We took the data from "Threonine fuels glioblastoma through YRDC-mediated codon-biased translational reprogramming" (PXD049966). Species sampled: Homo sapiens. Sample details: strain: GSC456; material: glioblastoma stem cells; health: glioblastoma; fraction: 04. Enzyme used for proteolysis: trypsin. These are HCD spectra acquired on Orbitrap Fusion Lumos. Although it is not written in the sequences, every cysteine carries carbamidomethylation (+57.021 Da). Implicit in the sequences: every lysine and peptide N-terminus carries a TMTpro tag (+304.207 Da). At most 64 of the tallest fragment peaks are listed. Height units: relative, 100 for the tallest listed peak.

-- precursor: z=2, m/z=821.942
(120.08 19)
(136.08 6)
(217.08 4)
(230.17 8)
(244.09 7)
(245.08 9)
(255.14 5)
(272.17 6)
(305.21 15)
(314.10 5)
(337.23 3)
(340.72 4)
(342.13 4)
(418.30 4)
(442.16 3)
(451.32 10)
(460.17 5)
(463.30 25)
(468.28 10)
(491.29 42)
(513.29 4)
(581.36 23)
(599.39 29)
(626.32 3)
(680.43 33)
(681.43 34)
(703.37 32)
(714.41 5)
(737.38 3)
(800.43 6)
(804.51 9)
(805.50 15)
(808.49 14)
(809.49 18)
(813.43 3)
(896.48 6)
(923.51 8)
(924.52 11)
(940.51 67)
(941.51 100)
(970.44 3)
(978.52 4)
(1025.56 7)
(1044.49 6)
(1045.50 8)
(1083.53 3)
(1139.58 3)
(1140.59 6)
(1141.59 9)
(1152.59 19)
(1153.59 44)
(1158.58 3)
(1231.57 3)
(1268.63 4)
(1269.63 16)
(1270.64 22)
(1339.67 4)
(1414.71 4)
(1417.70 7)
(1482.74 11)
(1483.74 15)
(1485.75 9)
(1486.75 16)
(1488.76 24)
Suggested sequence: WPDPEDLLTPR (confidence 99%)
PTMs: only the fixed ones
Chemical formula: C69[13C]7H116N16[15N]2O22
Explained intensity: 32%
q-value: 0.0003
From protein: Large ribosomal subunit protein mL64 (GADD45GIP1, Q8TAE8)
Taxon: Homo sapiens
Measured neutral mass: 1641.869 Da
Order not shown by the fragments: P2-D3, L7-T9, P10-R11
Peak identities: 255.14 y(2)-NH3, 272.17 y(2), 305.21 intact tag, 342.13 int. DPE, 463.30 a(1), 491.29 b(1), 599.39 y(5), 703.37 b(3), 714.41 y(6), 800.43 b(4), 813.43 prec-NH3++, 940.51 y(8), 1044.49 b(6), 1045.50 b(6) isotope, 1152.59 y(10)